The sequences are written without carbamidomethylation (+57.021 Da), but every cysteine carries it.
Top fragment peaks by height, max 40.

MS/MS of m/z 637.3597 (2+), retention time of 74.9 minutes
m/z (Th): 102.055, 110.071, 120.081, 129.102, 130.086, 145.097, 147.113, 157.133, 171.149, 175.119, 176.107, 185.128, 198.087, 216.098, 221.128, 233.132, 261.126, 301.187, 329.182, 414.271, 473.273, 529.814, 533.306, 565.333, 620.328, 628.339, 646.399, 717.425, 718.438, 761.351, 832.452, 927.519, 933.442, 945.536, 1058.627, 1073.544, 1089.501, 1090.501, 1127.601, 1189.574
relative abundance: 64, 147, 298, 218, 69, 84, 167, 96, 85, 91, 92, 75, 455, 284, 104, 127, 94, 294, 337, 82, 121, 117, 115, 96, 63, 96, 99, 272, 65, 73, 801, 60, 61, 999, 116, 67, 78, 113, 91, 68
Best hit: GSAILDAIRTEK (confidence 99%)
Modified residues: none; Formula: C54H96N16O19; Precursor mass error: +0.8 ppm; Share of listed intensity explained: 71%; Termini: one end was not made by the enzyme; Stretches of unproven order: G1-S2, A7-I8, R9-E11
Identified fragments: 147.113 = y1, 533.306 = y4, 717.425 = y6, 832.452 = y7, 945.536 = y8, 473.273 = y8++, 1058.627 = y9, 529.814 = y9++, 565.333 = y10++, 216.098 = b3, 329.182 = b4, 1127.601 = b11, 129.102 = y1-H2O, 130.086 = y1-NH3, 927.519 = y8-H2O, 198.087 = b3-H2O, 301.187 = a4, 157.133 = internal AI-CO, 185.128 = internal AI, 102.055 = E immonium

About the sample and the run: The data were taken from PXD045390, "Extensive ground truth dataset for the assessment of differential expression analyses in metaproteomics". enzyme=trypsin. Fragmentation was carried out by HCD, with Orbitrap Exploris 480 as the instrument.